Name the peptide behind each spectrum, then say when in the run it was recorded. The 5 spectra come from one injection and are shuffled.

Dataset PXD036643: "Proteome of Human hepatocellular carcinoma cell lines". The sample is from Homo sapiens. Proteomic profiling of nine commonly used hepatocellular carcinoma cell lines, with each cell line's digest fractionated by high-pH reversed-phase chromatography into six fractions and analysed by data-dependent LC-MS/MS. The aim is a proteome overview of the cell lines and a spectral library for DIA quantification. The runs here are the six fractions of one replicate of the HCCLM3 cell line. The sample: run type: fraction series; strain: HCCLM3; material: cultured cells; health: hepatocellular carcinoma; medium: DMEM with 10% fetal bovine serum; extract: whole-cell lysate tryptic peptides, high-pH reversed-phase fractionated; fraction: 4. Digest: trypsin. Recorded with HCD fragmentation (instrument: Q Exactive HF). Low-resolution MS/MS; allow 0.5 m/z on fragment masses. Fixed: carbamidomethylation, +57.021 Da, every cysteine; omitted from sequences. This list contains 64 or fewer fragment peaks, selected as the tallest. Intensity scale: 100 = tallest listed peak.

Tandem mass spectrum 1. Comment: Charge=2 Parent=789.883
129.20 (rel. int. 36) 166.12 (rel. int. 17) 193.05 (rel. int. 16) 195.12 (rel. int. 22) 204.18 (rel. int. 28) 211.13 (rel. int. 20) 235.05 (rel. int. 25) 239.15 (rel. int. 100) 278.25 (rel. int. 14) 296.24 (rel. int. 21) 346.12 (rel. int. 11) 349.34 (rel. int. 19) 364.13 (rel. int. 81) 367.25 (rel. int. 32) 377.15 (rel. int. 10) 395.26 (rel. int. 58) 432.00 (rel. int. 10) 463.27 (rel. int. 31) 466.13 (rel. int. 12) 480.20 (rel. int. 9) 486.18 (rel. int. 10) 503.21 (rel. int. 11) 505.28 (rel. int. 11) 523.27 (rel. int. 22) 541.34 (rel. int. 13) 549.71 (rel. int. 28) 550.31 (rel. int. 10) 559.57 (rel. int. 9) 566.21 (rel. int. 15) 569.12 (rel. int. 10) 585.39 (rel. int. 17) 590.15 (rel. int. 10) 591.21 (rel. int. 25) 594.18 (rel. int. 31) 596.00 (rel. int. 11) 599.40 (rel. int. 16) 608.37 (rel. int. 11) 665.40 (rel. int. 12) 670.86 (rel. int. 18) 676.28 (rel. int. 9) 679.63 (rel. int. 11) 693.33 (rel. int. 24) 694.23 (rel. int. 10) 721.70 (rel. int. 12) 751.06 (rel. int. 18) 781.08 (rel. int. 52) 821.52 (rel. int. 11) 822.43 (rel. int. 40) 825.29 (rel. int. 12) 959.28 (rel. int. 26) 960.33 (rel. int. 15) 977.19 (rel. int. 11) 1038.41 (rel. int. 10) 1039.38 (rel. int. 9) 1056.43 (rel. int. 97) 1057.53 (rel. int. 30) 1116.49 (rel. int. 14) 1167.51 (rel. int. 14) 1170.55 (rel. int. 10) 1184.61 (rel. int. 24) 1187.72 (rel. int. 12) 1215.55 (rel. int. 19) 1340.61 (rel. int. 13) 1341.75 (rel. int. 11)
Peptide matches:
- HTGVKPHACQVCGK (99%)
Assigned peaks: 129.20 y1-H2O, 204.18 y2, 211.13 a2, 239.15 b2, 278.25 b3-H2O, 296.24 b3, 346.12 y3-H2O, 364.13 y3, 367.25 a4, 377.15 b4-H2O, 395.26 b4, 463.27 y4, 480.20 y8^2, 505.28 b5-H2O, 523.27 b5, 591.21 y5, 670.86 y12^2, 721.70 y13^2, 781.08 parent-H2O^2, 822.43 y7, 959.28 y8, 960.33 y8+i, 1056.43 y9, 1057.53 y9+i, 1116.49 b10, 1167.51 y10-NH3, 1184.61 y10, 1215.55 b11, 1340.61 y12, 1341.75 y12+i
Retention time: 9.4 min

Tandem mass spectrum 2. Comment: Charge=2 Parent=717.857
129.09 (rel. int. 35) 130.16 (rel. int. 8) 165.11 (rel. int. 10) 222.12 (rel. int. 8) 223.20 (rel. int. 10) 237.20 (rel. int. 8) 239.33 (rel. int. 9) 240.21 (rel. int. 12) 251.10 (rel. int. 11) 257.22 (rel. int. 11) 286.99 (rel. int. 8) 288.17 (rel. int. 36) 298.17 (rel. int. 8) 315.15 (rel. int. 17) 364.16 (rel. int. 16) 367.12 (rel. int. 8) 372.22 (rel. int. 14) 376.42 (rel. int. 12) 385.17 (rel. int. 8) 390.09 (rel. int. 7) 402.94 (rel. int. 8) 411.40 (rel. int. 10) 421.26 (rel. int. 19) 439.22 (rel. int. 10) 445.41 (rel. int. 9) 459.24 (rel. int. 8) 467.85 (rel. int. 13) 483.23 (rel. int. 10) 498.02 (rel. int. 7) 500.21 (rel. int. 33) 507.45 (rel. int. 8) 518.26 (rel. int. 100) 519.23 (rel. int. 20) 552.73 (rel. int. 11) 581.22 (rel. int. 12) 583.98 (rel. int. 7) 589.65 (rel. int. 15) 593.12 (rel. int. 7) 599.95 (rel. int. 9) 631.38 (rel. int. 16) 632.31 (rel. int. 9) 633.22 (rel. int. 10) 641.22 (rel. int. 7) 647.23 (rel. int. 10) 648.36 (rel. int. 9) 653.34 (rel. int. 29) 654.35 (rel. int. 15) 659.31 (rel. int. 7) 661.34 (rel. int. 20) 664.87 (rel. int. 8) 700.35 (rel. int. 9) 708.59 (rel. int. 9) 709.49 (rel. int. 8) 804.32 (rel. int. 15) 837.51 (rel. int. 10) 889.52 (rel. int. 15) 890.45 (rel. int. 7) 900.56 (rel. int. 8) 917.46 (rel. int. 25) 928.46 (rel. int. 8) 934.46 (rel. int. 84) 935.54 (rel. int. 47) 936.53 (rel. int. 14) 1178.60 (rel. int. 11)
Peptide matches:
- KQHICHIPGCGK (99%)
Assigned peaks: 129.09 y1-H2O, 240.21 b2-NH3, 257.22 b2, 364.16 y3, 402.94 b6^2, 421.26 y4, 459.24 b7^2, 500.21 y5-H2O, 507.45 b4, 518.26 y5, 519.23 y5+i, 631.38 y6, 632.31 y6+i, 804.32 b6, 889.52 a7, 900.56 b7-NH3, 917.46 b7, 928.46 y8, 1178.60 y10
Retention time: 12.9 min

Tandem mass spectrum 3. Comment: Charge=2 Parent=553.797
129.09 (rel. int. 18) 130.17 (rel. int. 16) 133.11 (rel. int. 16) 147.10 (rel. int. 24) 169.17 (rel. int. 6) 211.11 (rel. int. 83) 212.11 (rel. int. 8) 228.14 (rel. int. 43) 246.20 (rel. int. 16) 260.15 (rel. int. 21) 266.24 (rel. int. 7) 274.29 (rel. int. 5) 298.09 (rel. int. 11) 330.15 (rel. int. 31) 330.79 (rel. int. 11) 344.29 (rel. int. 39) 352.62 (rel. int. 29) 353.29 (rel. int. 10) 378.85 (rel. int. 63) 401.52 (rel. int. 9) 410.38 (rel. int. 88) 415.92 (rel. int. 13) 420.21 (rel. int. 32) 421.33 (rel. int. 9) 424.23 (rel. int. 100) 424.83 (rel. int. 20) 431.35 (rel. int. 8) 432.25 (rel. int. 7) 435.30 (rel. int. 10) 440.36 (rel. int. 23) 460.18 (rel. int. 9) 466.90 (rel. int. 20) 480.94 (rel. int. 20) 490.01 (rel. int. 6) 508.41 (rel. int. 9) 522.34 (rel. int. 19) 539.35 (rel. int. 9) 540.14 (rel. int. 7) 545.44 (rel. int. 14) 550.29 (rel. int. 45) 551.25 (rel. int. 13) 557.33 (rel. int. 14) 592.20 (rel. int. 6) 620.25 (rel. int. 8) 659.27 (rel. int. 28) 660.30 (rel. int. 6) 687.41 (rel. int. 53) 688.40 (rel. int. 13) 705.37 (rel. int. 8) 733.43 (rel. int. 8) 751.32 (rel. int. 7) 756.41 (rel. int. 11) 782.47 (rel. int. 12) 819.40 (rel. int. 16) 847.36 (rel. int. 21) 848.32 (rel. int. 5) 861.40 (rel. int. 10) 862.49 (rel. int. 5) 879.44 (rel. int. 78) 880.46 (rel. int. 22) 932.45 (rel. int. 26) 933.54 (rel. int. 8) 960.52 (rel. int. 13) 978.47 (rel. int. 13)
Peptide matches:
- ARPPQHCLK (99%)
Assigned peaks: 129.09 y1-H2O, 147.10 y1, 211.11 b2-NH3, 228.14 b2, 260.15 y2, 344.29 b6^2, 420.21 y3, 421.33 y3+i, 424.23 b7^2, 440.36 y7^2, 522.34 a5, 550.29 b5, 551.25 b5+i, 557.33 y4, 687.41 b6, 688.40 b6+i, 782.47 y6, 819.40 a7, 847.36 b7, 848.32 b7+i, 879.44 y7, 880.46 y7+i, 932.45 a8, 960.52 b8
Retention time: 9.4 min

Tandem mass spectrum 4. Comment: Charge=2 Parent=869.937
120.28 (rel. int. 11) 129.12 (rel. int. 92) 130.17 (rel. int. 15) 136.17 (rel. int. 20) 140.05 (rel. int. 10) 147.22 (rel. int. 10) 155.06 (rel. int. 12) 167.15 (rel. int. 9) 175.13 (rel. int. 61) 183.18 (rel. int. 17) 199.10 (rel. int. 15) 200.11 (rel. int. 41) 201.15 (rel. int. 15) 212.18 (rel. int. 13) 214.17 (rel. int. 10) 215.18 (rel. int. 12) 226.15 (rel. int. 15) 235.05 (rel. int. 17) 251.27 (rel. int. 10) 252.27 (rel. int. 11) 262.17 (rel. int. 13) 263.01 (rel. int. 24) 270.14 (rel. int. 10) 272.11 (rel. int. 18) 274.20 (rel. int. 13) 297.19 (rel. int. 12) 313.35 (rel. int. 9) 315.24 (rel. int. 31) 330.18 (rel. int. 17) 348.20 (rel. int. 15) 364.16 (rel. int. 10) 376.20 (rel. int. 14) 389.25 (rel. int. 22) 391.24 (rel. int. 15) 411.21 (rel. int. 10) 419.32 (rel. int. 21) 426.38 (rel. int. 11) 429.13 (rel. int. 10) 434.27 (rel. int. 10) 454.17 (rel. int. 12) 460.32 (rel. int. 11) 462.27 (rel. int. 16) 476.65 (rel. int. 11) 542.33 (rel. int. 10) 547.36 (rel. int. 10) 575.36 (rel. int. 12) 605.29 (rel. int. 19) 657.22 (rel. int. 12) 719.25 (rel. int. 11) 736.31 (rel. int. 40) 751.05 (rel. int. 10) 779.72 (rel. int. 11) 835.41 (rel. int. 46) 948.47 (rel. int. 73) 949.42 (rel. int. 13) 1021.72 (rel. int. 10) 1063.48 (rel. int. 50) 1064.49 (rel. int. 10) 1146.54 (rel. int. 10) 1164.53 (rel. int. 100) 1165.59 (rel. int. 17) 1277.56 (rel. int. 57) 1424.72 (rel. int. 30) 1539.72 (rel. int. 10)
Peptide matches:
- AKDFLTDLVMSEVDR (99%)
Assigned peaks: 175.13 y1, 183.18 b2-NH3, 200.11 b2, 272.11 y2-H2O, 297.19 b3-H2O, 315.24 b3, 389.25 y3, 434.27 a4, 462.27 b4, 547.36 a5, 575.36 b5, 605.29 y5, 719.25 y6-NH3, 736.31 y6, 835.41 y7, 948.47 y8, 949.42 y8+i, 1063.48 y9, 1064.49 y9+i, 1146.54 y10-H2O, 1164.53 y10, 1165.59 y10+i, 1277.56 y11, 1424.72 y12, 1539.72 y13
Retention time: 73.4 min

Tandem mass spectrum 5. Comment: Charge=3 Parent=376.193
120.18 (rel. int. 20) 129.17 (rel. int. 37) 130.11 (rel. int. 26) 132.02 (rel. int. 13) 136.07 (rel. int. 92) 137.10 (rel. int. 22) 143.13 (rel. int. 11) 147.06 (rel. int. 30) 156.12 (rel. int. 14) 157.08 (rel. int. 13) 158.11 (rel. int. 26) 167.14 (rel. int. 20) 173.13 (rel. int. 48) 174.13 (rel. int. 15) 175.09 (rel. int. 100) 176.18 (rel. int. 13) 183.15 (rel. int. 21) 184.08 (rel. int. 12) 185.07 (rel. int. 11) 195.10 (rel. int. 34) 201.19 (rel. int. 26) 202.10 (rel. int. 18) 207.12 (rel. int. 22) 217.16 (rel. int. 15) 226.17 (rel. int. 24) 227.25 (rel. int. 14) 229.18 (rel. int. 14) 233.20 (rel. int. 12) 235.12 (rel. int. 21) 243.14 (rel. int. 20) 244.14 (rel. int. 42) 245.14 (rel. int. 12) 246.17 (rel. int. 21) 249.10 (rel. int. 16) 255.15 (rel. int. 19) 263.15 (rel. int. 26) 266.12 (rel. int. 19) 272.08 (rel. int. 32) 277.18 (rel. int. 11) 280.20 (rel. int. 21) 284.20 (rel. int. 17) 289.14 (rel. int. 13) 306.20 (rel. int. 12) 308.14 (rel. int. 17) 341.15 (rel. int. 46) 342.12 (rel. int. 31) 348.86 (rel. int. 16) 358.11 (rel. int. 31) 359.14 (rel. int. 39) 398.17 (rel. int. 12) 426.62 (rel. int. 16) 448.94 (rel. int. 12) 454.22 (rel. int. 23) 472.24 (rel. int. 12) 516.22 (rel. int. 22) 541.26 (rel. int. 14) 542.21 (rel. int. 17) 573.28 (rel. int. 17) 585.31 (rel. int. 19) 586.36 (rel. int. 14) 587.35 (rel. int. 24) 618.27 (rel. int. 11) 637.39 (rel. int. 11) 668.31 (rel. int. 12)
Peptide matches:
- NQVAEMLGHK (99%)
Assigned peaks: 129.17 y1-H2O, 147.06 y1, 243.14 b2, 272.08 b5^2, 284.20 y2, 341.15 y3, 358.11 y6^2, 454.22 y4, 542.21 b5, 585.31 y5
Retention time: 30.9 min